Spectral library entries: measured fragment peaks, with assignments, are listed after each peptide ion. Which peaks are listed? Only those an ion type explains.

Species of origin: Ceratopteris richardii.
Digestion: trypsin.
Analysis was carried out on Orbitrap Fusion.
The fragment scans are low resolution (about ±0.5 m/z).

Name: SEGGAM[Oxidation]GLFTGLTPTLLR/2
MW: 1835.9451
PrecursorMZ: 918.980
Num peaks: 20
599.41 52 y5
700.48 52 y6
810.92 41 y16++
813.38 21 y7
849.41 14 b9-NH3
870.45 78 y8
949.34 19 b10-H2O
971.61 45 y9
972.52 25 y9 13C
1024.40 14 b11
1118.61 100 y10
1137.48 44 b12
1138.34 16 b12 13C
1220.57 40 b13-H2O
1221.42 21 b13-H2O 13C
1238.67 27 b13
1288.83 45 y12
1317.76 22 b14-H2O
1436.78 20 b15
1549.72 20 b16
Probability correct: 99%